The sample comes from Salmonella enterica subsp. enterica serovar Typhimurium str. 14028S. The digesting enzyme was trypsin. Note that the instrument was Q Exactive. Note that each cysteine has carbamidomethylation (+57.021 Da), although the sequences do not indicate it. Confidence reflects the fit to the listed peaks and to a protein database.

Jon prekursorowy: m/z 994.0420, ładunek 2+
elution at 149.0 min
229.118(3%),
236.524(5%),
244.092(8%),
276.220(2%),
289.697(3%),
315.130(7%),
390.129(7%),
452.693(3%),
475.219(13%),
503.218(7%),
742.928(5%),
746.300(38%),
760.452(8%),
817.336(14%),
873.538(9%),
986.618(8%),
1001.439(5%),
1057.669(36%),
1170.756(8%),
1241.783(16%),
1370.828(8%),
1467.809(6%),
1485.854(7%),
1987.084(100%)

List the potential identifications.
(pyro)-QYDINEAIALLKELATAK
Confidence in the match: confident, 99%

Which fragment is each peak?
760.452 y(7), 873.538 y(8), 986.618 y(9), 1057.669 y(10), 1170.756 y(11), 1241.783 y(12), 1370.828 y(13), 742.928 y(14)++, 390.129 b(3), 503.218 b(4), 746.300 b(6), 817.336 b(7), 1001.439 b(9), 475.219 a(4), 1987.084 p, 229.118 int DI, 244.092 int NE, 315.130 int NEA

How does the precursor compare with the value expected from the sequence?
From the calculated m/z, 994.0410, an error of +1.1 ppm follows.

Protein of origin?
Large ribosomal subunit protein uL1 (rplA, P0A2A3, Salmonella typhimurium), residues 20 to 37 (other genes whose proteins hold it: 4).